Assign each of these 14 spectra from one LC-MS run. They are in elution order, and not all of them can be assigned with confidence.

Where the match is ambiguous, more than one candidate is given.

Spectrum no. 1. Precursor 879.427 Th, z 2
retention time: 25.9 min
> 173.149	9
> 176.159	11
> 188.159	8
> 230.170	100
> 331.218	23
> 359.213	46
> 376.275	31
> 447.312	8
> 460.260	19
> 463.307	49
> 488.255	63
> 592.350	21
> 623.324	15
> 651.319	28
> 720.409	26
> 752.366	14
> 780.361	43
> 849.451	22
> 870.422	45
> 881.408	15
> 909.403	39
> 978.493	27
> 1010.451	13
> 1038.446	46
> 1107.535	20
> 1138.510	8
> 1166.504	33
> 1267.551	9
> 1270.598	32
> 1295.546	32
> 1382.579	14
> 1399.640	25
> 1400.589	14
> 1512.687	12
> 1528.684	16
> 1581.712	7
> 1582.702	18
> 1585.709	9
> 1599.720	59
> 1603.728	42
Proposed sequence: [+229.1629]-EQ[+0.9840]YEEEQESK[+229.1629]
ID confidence: near certain
Stretches of unproven order: none
Ion assignments:
376.275: y1
463.307: y2
592.350: y3
720.409: y4
849.451: y5
978.493: y6
1107.535: y7
1270.598: y8
1399.640: y9
359.213: b1
488.255: b2
651.319: b3
780.361: b4
909.403: b5
1038.446: b6
1166.504: b7
1295.546: b8
1382.579: b9
331.218: a1
460.260: a2
623.324: a3
752.366: a4
881.408: a5
1010.451: a6
1138.510: a7
1267.551: a8
870.422: parent-H2O^2
230.170: whole tag

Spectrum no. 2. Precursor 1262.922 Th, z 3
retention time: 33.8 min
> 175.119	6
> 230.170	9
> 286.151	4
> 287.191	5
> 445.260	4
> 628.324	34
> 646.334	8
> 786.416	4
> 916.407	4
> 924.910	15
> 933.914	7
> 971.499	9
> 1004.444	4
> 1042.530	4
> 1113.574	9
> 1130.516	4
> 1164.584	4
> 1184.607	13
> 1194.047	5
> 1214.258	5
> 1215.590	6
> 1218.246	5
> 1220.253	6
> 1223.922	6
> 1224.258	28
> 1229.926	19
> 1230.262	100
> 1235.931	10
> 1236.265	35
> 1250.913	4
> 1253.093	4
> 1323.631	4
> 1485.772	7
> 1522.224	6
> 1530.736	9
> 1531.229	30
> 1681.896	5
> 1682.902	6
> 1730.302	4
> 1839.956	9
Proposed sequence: [+229.1629]-GGTGGSPGS[+79.9663]SSSSGSSREDSAPVTTVAAAGQVQQQQR as its M+1 isotope
ID confidence: long shot
Not ruled out: [+229.1629]-GGTGGS[+79.9663]PGSSSSSGSSREDSAPVTTVAAAGQVQQQQR as its M+1 isotope, long shot; [+229.1629]-GGTGGSPGSS[+79.9663]SSSGSSREDSAPVTTVAAAGQVQQQQR as its M+1 isotope, long shot; [+229.1629]-GGTGGSPGSSSS[+79.9663]SGSSREDSAPVTTVAAAGQVQQQQR as its M+1 isotope, long shot
Ion assignments, taking the likeliest candidate:
175.119: y1
786.416: y6
971.499: y8
1042.530: y9
1113.574: y10
1184.607: y11
1485.772: y14
1681.896: y16
1839.956: y18
287.191: b1
445.260: b3
646.334: b6
286.151: y2-NH3
628.324: b6-H2O
1130.516: b12-H3PO4
924.910: b19-H3PO4^2
1323.631: b28-H3PO4^2
1229.926: parent-H3PO4^3
230.170: whole tag
1230.262: parent-H3PO4^3 13C
1682.902: y16 13C

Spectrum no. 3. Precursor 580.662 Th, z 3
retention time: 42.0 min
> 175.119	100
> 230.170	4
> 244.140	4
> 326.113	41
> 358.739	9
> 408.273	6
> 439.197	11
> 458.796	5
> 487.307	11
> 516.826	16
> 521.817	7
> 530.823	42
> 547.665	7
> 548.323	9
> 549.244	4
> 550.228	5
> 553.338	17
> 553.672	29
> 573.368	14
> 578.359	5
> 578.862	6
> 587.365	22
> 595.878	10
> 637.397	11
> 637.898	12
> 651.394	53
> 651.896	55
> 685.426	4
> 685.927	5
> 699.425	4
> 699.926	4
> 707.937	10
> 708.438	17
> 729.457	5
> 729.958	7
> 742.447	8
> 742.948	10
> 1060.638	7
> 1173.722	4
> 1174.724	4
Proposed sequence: [+229.1629]-K[+229.1629]EVTGSIQLC[+45.9877]R as its M+2 isotope
ID confidence: near certain
Stretches of unproven order: K1-E2
Ion assignments:
175.119: y1
358.739: b2^2
408.273: b3^2
458.796: b4^2
487.307: b5^2
1060.638: b6
530.823: b6^2
1173.722: b7
587.365: b7^2
651.394: b8^2
707.937: b9^2
521.817: b6-H2O^2
578.359: b7-H2O^2
699.425: b9-NH3^2
230.170: whole tag
578.862: b7-H2O^2 13C
651.896: b8^2 13C
699.926: b9-NH3^2 13C
708.438: b9^2 13C
1174.724: b7 13C

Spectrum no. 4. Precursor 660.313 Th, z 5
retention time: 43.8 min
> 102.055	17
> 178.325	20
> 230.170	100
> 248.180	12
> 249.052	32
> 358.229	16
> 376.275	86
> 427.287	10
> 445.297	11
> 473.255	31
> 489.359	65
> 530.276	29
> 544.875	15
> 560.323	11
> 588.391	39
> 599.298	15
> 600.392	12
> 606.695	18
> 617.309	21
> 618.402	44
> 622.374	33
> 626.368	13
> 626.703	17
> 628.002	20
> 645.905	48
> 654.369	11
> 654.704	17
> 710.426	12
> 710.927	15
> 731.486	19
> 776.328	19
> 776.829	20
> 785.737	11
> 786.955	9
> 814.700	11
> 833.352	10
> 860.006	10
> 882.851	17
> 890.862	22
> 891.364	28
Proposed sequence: [+229.1629]-QN[+0.9840]GS[+79.9663]NDSDRYSDNDEDSK[+229.1629]IELK[+229.1629]
ID confidence: very likely
Stretches of unproven order: S4-D14
Ion assignments:
376.275: y1
489.359: y2
618.402: y3
731.486: y4
544.875: y5^2
588.391: y6^2
645.905: y7^2
710.426: y8^2
358.229: b1
473.255: b2
530.276: b3
600.392: y3-H2O
599.298: b4-H3PO4
776.328: b12-H3PO4^2
833.352: b13-H3PO4^2
890.862: b14-H3PO4^2
427.287: int. SK[+229.1629]-H2O
445.297: int. SK[+229.1629]
560.323: int. DSK[+229.1629]
102.055: imm E
230.170: whole tag
710.927: y8^2 13C
776.829: b12-H3PO4^2 13C
891.364: b14-H3PO4^2 13C

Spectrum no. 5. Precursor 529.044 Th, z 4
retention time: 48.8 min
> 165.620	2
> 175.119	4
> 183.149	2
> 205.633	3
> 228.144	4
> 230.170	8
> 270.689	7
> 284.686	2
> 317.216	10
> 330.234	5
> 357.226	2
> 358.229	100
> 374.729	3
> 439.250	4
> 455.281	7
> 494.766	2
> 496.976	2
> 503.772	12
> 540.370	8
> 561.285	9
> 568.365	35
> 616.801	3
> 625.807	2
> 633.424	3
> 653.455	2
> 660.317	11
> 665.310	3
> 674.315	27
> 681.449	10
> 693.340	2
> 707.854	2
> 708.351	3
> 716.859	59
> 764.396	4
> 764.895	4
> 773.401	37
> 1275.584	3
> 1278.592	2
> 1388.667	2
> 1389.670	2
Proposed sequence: [+229.1629]-QPLLLS[-18.0106]EDEEDTK[+229.1629]R
ID confidence: likely
Not ruled out: [+229.1629]-QPLLLSE[-18.0106]DEEDTK[+229.1629]R, long shot
Ion assignments, taking the likeliest candidate:
175.119: y1
633.424: y3
317.216: y3^2
374.729: y4^2
439.250: y5^2
503.772: y6^2
561.285: y7^2
625.807: y8^2
660.317: y9^2
716.859: y10^2
773.401: y11^2
358.229: b1
455.281: b2
568.365: b3
681.449: b4
494.766: y6-H2O^2
616.801: y8-H2O^2
707.854: y10-H2O^2
708.351: y10-NH3^2
764.396: y11-H2O^2
764.895: y11-NH3^2
330.234: a1
540.370: a3
653.455: a4
230.170: whole tag

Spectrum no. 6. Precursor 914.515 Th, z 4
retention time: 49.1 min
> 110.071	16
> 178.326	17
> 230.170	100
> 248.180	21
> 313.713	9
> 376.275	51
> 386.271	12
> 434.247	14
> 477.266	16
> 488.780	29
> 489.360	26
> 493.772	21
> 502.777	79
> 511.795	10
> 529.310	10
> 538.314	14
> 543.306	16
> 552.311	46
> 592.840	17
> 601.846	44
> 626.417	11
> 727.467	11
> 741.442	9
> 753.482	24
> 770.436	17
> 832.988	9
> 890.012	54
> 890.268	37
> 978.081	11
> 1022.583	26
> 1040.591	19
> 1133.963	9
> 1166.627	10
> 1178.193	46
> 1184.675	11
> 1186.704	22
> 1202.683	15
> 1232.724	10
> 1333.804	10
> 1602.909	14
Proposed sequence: [+229.1629]-RPASEPHVVPQAVK[+229.1629]PAVIQ[+0.9840]APS[+79.9663]ETHIK[+229.1629]
ID confidence: likely
Not ruled out: [+229.1629]-RPASEPHVVPQAVK[+229.1629]PAVIQAPS[+79.9663]ETHIK[+229.1629] as its M+1 isotope, long shot
Ion assignments, taking the likeliest candidate:
376.275: y1
489.360: y2
626.417: y3
313.713: y3^2
727.467: y4
386.271: b1
770.436: b5
434.247: b6^2
502.777: b7^2
552.311: b8^2
1202.683: b9
601.846: b9^2
978.081: b14^2
741.442: b17^3
1232.724: b19^2
1022.583: y7-H3PO4
511.795: y7-H3PO4^2
1602.909: y13-H3PO4
1178.193: y18-H3PO4^2
493.772: b7-H2O^2
543.306: b8-H2O^2
1184.675: b9-H2O
592.840: b9-H2O^2
890.012: parent-H3PO4^4
753.482: int. PQAVK[+229.1629]
110.071: imm H
230.170: whole tag
890.268: parent-H3PO4^4 13C

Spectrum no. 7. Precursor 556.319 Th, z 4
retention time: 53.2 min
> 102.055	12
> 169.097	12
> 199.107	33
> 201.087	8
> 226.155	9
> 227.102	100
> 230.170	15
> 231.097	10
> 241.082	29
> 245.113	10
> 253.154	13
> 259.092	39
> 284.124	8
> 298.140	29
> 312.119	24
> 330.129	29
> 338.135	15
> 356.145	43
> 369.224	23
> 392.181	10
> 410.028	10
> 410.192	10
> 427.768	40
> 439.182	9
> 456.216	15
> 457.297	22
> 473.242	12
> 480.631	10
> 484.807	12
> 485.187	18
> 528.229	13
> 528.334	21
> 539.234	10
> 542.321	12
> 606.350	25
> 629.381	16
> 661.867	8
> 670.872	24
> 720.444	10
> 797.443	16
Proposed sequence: [+229.1629]-LNATAS[-18.0106]LEQDK[+229.1629]IEPPR
ID confidence: likely
Not ruled out: [+229.1629]-LNATASLE[-18.0106]QDK[+229.1629]IEPPR, long shot
Ion assignments, taking the likeliest candidate:
369.224: y3
484.807: y6^2
542.321: y7^2
606.350: y8^2
670.872: y9^2
797.443: y12^2
457.297: b2
528.334: b3
629.381: b4
661.867: y9-H2O^2
102.055: imm E
230.170: whole tag

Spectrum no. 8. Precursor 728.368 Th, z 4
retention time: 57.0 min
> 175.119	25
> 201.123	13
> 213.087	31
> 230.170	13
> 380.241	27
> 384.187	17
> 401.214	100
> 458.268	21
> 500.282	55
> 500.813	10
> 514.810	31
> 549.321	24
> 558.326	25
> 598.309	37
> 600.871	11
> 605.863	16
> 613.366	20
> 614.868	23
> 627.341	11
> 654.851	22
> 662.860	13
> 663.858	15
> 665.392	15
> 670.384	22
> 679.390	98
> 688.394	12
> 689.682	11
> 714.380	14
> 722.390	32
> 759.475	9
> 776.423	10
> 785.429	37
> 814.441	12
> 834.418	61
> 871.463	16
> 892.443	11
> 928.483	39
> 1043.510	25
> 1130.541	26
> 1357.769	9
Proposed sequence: [+229.1629]-GK[+229.1629]DSSIS[+79.9663]LEPDLSNGGSNIVPQ[+0.9840]R as its M+1 isotope
ID confidence: likely
Ion assignments:
175.119: y1
401.214: y3
500.282: y4
613.366: y5
814.441: y7
871.463: y8
928.483: y9
759.475: b3
380.241: b3^2
663.858: b8^2
834.418: b11^2
384.187: y3-NH3
458.268: b5-H2O^2
514.810: b6-H2O^2
558.326: b7-H3PO4^2
598.309: b7-H2O^2
614.868: b8-H3PO4^2
654.851: b8-H2O^2
1357.769: b9-H3PO4
679.390: b9-H3PO4^2
785.429: b11-H3PO4^2
201.123: int. SI
213.087: int. PD
230.170: whole tag

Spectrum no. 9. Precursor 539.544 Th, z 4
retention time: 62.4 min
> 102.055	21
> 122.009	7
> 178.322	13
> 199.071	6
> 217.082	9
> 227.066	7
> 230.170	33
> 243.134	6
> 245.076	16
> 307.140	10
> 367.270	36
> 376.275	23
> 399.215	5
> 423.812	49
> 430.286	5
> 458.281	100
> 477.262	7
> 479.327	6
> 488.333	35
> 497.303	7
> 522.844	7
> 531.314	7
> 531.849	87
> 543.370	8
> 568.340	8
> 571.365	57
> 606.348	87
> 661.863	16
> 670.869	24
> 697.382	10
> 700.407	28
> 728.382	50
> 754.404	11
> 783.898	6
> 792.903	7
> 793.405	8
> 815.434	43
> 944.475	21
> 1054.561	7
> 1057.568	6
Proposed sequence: [+229.1629]-K[+100.0160]LEDEC[+45.9877]SELK[+229.1629]K[+229.1629]
ID confidence: very likely
Stretches of unproven order: none
Ion assignments:
376.275: y1
367.270: y2^2
423.812: y3^2
488.333: y4^2
531.849: y5^2
606.348: y6^2
670.869: y7^2
728.382: y8^2
792.903: y9^2
458.281: b1
571.365: b2
700.407: b3
815.434: b4
944.475: b5
479.327: y4-H2O^2
522.844: y5-H2O^2
661.863: y7-H2O^2
783.898: y9-H2O^2
399.215: b4-H2O^2
430.286: a1
543.370: a2
199.071: int. SE-H2O
217.082: int. SE
227.066: int. ED-H2O
243.134: int. LE
245.076: int. ED
102.055: imm E
230.170: whole tag
793.405: y9^2 13C

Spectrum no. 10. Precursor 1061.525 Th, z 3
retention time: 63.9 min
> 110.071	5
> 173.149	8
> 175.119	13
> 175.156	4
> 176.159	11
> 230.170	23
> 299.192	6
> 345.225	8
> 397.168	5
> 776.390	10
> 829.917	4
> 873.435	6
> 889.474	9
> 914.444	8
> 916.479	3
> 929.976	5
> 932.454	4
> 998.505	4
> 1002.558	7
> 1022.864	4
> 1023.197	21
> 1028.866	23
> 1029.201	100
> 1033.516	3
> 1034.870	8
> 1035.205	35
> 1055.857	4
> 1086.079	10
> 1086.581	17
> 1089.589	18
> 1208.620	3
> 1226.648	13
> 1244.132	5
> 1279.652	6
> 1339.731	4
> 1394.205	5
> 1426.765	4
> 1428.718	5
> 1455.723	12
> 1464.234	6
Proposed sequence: [+229.1629]-S[+79.9663]TQAAEDK[+229.1629]EEESLHSIISNTEAVR
ID confidence: very likely
Stretches of unproven order: T2-D7, K8-E11, S18-E21, A22-V23
Ion assignments:
175.119: y1
345.225: y3
776.390: y7
889.474: y8
1002.558: y9
1089.589: y10
1226.648: y11
1339.731: y12
1426.765: y13
1086.079: y17^2
397.168: b1
914.444: b7-H3PO4
829.917: b11-H3PO4^2
873.435: b12-H3PO4^2
929.976: b13-H3PO4^2
998.505: b14-H3PO4^2
1028.866: parent-H3PO4^3
1055.857: parent-NH3^3
110.071: imm H
230.170: whole tag
1086.581: y17^2 13C

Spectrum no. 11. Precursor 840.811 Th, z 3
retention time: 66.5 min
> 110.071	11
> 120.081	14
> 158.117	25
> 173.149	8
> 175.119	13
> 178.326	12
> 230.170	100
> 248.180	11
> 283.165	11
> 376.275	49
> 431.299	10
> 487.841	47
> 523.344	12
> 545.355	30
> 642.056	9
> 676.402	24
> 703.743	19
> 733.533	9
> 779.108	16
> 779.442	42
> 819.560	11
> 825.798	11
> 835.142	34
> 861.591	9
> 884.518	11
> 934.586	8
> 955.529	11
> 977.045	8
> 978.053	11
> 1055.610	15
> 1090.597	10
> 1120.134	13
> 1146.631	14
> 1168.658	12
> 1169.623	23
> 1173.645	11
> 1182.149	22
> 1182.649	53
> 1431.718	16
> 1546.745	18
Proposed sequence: [+229.1629]-IPEGEK[+72.0211]VDFDDIQK[+229.1629]K[+229.1629]
ID confidence: likely
Ion assignments:
376.275: y1
733.533: y2
861.591: y3
431.299: y3^2
487.841: y4^2
545.355: y5^2
676.402: y7^2
955.529: b6
1169.623: b8
1431.718: b10
1546.745: b11
120.081: imm F
230.170: whole tag

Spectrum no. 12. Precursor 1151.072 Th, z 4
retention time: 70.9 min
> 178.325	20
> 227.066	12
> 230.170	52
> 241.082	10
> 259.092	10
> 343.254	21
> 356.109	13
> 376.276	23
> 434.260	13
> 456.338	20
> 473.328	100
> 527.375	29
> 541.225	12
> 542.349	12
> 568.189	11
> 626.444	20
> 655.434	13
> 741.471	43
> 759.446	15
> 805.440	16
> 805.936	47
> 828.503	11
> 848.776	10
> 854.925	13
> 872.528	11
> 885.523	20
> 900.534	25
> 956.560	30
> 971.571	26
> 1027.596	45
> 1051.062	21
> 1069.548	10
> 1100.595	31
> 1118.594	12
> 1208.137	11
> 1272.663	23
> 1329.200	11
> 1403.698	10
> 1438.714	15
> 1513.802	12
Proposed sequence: [+229.1629]-LLAVDSGAAPSDDK[+229.1629]GSSAVTNELC[+45.9877]SPPGSSNVAGTSLS[+79.9663]PK[+229.1629] as its M+1 isotope
ID confidence: near certain
Stretches of unproven order: P10-A18, T20-N21, S25-V32, A33-S38
Ion assignments:
376.276: y1
473.328: y2
1069.548: y8
343.254: b1
456.338: b2
527.375: b3
626.444: b4
741.471: b5
828.503: b6
885.523: b7
956.560: b8
1027.596: b9
1051.062: b18^2
1100.595: b19^2
1208.137: b21^2
1272.663: b22^2
1329.200: b23^2
1403.698: b24^2
542.349: y3-H3PO4
655.434: y4-H3PO4
900.534: y7-H3PO4
971.571: y8-H3PO4
1438.714: y12-H2O
805.440: y15-H3PO4^2
230.170: whole tag
805.936: y15-H3PO4^2 13C

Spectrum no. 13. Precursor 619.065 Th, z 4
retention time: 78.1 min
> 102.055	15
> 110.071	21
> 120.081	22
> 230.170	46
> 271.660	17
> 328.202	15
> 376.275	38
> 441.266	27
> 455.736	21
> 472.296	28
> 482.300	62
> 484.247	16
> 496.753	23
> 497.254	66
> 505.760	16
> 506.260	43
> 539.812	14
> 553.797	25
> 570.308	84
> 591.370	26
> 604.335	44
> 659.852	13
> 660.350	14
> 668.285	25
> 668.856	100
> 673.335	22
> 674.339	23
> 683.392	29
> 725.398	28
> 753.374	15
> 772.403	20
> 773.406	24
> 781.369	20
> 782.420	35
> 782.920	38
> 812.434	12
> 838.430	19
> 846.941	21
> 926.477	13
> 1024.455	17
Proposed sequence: [+229.1629]-AGT[+79.9663]Q[+0.9840]IENIEEDFRNGLK[+229.1629]
ID confidence: very likely
Stretches of unproven order: A1-Q4, F12-L16
Ion assignments:
376.275: y1
482.300: y6^2
539.812: y7^2
604.335: y8^2
668.856: y9^2
725.398: y10^2
782.420: y11^2
846.941: y12^2
668.285: b4
781.369: b5
1024.455: b7
659.852: y9-H2O^2
838.430: y12-NH3^2
441.266: b3-H3PO4
570.308: b4-H3PO4
683.392: b5-H3PO4
812.434: b6-H3PO4
926.477: b7-H3PO4
753.374: a5
102.055: imm E
120.081: imm F
230.170: whole tag
660.350: y9-H2O^2 13C
782.920: y11^2 13C

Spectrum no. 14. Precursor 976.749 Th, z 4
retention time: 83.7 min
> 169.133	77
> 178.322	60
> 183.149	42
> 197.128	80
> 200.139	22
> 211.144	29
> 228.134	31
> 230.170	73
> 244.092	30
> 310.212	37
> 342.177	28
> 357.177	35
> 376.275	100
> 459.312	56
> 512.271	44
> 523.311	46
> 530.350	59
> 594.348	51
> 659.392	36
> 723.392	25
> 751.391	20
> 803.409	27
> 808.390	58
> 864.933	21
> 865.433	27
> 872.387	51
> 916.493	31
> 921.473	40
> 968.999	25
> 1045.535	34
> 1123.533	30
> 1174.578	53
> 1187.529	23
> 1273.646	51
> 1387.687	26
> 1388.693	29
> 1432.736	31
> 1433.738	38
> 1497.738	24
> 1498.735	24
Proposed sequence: SNDK[+229.1629]ELEEVNLNNIQDIPIPVLSDLC[+45.9877]EAM[+15.9949]K[+229.1629]
ID confidence: very likely
Stretches of unproven order: S1-E5, L11-N13, Q15-L22, S23-L25
Ion assignments:
376.275: y1
523.311: y2
594.348: y3
723.392: y4
872.387: y5
1187.529: y8
803.409: b5
916.493: b6
1045.535: b7
1174.578: b8
1273.646: b9
1387.687: b10
864.933: b13^2
921.473: b14^2
459.312: y2-CH4SO
530.350: y3-CH4SO
659.392: y4-CH4SO
808.390: y5-CH4SO
1123.533: y8-CH4SO
1432.736: y11-CH4SO
310.212: int. IPV
342.177: int. NLN
357.177: int. IQD
512.271: int. PVLSD
230.170: whole tag
865.433: b13^2 13C
1388.693: b10 13C
1433.738: y11-CH4SO 13C

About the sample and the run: This one is from Mus musculus. Recorded for this sample: strain: C57BL/6J; material: quadriceps muscle; extract: TiO2 phosphopeptide enrichment (acetyl-lysine flow-through); sex: female; mixed groups: young, aged, aged + Corylin, pooled reference. Digestion enzyme: trypsin. The mass spectrometer used for acquisition was Orbitrap Fusion Lumos.